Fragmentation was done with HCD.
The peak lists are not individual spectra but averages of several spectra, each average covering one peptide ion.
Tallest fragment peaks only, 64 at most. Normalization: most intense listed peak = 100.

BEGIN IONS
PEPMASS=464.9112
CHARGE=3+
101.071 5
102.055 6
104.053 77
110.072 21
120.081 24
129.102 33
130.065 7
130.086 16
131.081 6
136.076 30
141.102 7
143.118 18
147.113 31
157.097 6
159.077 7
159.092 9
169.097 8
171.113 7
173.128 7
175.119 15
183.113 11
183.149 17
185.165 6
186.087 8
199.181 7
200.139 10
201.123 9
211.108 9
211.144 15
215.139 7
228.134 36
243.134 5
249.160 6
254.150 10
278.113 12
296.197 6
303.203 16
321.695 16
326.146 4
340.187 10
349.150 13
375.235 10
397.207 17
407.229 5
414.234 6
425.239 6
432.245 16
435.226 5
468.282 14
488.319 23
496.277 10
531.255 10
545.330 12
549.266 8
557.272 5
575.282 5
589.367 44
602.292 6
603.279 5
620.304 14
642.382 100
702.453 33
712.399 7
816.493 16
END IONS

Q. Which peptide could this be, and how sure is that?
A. ASIYNAMPLEGVK
Confidence: very high
Runners-up: none in contention

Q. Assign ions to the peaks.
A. Imm-E 102.06, Imm-M 104.05, y1-18 129.10, y1-17 130.09, a2 131.08, Imm-Y 136.08, y1 147.11, int GV 157.10, b2 159.08, int SI-28 173.13, int SI-18 183.11, int PL-28 183.15, int NA 186.09, int SI 201.12, int PL 211.14, int LE-28 215.14, int LE 243.13, b3-18 254.15, int YN 278.11, y3 303.20, y6^2 321.70, int PLE 340.19, int YNA 349.15, int PLEG 397.21, a4 407.23, y4-18 414.23, y4 432.25, b4 435.23, int PLEGV 496.28, b5-18 531.26, y5 545.33, b5 549.27, b6-18 602.29, b6-17 603.28, b6 620.30, y6 642.38

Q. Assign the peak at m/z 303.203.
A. At m/z 303.203 the ion is y3, which denotes the last 3 residues (GVK), charge 1+.